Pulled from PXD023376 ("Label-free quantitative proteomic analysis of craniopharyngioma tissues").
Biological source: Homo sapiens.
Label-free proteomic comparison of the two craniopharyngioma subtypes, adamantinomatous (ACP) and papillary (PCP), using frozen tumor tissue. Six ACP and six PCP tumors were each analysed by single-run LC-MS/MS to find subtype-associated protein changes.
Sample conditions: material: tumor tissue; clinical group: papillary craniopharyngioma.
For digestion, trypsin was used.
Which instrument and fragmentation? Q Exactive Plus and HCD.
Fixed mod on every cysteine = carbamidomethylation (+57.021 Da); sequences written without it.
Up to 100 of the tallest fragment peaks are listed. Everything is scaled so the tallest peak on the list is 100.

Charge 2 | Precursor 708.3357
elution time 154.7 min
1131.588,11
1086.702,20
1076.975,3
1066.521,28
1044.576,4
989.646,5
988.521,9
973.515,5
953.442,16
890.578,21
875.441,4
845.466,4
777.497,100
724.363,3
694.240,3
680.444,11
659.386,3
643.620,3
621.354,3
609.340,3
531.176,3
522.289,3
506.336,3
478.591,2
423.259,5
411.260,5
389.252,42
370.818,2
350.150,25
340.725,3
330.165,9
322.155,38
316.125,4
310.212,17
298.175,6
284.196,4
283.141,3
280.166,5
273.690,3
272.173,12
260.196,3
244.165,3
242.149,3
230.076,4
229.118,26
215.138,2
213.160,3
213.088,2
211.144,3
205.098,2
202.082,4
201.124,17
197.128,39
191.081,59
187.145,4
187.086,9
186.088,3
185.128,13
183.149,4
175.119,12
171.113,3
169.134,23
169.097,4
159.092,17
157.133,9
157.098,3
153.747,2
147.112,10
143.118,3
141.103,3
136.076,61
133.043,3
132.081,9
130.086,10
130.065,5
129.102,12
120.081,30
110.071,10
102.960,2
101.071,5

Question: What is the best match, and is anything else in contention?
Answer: YWLNDDWYLK (high)

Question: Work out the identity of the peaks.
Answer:
- 129.102: y1-18
- 130.086: y1-17
- 136.076: imm. Y
- 147.112: y1
- 159.092: imm. W
- 260.196: y2
- 322.155: a2
- 350.150: b2
- 423.259: y3
- 609.340: y4
- 724.363: y5
- 953.442: y7
- 1066.521: y8

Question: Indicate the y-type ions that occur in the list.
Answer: y1, y2, y3, y4, y5, y7 and y8.

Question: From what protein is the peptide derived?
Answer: Polyunsaturated fatty acid 5-lipoxygenase (ALOX5, P09917), residues 75 to 84.